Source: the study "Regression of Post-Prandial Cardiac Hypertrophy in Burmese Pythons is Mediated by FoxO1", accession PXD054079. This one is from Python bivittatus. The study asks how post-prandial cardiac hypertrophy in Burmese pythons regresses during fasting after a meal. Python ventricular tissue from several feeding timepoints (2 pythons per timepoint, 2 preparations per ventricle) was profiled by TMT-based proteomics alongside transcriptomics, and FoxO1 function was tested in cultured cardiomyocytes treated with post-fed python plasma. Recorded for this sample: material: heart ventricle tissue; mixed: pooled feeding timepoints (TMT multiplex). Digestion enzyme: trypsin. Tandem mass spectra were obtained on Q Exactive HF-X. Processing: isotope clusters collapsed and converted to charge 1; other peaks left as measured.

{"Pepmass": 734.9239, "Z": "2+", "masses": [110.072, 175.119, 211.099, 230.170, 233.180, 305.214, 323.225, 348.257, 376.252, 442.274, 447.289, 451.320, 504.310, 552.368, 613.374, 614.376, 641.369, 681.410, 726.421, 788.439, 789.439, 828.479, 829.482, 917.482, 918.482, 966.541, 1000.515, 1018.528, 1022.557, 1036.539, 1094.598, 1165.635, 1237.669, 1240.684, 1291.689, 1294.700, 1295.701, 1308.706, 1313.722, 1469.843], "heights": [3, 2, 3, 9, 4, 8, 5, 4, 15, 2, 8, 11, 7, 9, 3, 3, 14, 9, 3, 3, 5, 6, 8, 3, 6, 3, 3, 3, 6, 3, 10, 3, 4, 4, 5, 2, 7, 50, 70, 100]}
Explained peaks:
110.072: immonium H
305.214: tag ion
348.257: a1
376.252: b1
447.289: b2
451.320: y1
504.310: b3
552.368: y2
613.374: a4
641.369: b4
681.410: y3
788.439: b5
828.479: y4
917.482: b6
1000.515: b7-H2O
1018.528: b7
1022.557: y6
Call: [+304.2071]-AAGHFETK[+304.2071]
Confidence: confident
Alternatives: none found
Modified residues: a TMTpro tag on the N-terminus and a TMTpro tag on K8
Chemical formula: C54[13C]14H107N13[15N]4O18
Theoretical neutral mass: 1467.8331 Da
Mass error: +0.1 ppm
Cleavages seen: 7 of 7
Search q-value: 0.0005
Source protein: Xin actin-binding repeat-containing protein 2 (XIRP2, A0A9F2R0K0)
Organism: Python bivittatus